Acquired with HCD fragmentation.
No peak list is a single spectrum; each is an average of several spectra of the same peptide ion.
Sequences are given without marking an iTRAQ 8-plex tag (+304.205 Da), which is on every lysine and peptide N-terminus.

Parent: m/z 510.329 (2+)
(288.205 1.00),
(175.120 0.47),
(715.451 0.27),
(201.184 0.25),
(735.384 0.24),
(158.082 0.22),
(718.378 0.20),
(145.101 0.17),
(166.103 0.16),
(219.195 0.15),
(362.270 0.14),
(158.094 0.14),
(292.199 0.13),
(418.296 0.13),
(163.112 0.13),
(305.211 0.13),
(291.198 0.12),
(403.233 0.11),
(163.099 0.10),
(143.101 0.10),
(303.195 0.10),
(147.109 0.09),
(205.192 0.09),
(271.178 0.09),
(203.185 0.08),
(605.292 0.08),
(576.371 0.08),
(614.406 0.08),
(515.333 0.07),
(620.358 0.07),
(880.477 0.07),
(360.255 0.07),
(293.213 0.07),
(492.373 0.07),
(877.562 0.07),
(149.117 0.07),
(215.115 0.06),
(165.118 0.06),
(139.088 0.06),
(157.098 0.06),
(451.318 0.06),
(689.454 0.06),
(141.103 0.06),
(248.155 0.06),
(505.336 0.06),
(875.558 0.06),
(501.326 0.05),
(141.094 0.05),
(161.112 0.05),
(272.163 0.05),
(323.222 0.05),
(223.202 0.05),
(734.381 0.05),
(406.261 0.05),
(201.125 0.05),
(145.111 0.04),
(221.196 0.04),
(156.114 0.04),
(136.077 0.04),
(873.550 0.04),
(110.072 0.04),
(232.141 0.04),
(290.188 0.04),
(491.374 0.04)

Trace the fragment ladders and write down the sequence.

Precursor at m/z 510.329 and 2+, hence neutral mass 1018.643 Da.

y ladder (C-terminus first), start = water + proton (19.018):
y1 175.120: +156.102 = R
y2 232.141: +57.021 = G
y(n) 515.333: +283.192 = an unread stretch
y(n) 614.406: +99.073 = V
What is left from the last y ion to MH+: 405.24 = T with the terminal +304.21

Reading from the N-terminal end, the b series starts at a proton (1.007):
b1 406.261: +405.254 = T with the terminal +304.21
b2 505.336: +99.075 = V
b3 576.371: +71.035 = A
b4 689.454: +113.083 = L/I
From: last b ion; to: whole peptide (MH+ - H2O); difference: 312.19 = possibly R + R

Across the two ladders, b 689.454 to the complement of y 232.141: 99.06 = V

Peptide: TVALVGR | calculated mass: 1018.644 Da. The mass differences alone cannot distinguish L from I.

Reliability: confident
Explained peaks: 158.09 = y1-NH3, 175.12 = y1, 215.12 = y2-NH3, 232.14 = y2, 305.21 = cleaved tag, 406.26 = b1, 501.33 = parent-H2O(2+), 505.34 = b2, 515.33 = y5, 576.37 = b3, 614.41 = y6, 689.45 = b4